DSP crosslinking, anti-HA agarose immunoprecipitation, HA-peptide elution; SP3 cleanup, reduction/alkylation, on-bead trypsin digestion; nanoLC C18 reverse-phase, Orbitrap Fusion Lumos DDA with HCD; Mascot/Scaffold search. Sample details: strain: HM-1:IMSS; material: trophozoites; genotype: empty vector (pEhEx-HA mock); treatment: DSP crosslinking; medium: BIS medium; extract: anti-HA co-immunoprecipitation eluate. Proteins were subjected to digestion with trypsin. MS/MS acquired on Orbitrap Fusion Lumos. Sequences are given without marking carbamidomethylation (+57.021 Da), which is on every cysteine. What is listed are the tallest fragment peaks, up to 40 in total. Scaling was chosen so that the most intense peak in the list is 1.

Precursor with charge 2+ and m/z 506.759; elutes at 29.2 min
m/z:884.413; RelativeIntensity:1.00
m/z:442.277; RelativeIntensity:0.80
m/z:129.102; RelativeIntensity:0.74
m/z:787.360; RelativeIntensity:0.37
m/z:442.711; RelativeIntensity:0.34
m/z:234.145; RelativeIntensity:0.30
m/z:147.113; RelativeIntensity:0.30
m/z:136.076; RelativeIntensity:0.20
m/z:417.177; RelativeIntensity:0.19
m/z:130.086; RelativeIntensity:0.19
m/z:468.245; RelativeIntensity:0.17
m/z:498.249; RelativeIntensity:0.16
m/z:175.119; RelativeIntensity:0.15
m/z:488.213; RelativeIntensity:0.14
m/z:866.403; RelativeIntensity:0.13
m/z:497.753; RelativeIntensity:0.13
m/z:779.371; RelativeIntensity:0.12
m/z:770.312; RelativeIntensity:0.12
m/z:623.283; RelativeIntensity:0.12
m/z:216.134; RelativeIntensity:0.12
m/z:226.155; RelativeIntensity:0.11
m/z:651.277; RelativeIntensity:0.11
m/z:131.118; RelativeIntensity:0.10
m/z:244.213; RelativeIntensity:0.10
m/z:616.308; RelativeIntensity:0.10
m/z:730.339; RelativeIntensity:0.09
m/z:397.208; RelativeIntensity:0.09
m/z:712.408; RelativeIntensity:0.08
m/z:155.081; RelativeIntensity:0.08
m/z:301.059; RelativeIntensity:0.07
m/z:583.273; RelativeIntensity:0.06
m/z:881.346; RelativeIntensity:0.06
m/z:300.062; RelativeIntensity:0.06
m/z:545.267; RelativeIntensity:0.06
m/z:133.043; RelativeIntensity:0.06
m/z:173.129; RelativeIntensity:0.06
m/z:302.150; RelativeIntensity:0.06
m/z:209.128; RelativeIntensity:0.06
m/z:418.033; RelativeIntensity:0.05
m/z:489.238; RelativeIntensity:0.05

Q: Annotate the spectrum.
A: 129.102 y1-H2O, 130.086 y1-NH3, 136.076 imm Y, 147.113 y1, 155.081 int(PG), 209.128 b2-NH3, 216.134 y2-H2O, 226.155 b2, 234.145 y2, 302.150 int(PGF), 397.208 y3, 417.177 int(PGFD), 442.711 y8++, 468.245 y4, 488.213 int(PGFDA), 497.753 parent-H2O++, 498.249 parent-NH3++, 545.267 b5, 583.273 y5, 616.308 b6, 651.277 int(PGFDAY), 730.339 y6, 779.371 b7, 787.360 y7, 866.403 b8, 884.413 y8

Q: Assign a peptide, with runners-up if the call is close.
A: KPGFDAYSK
Estimated confidence: 99%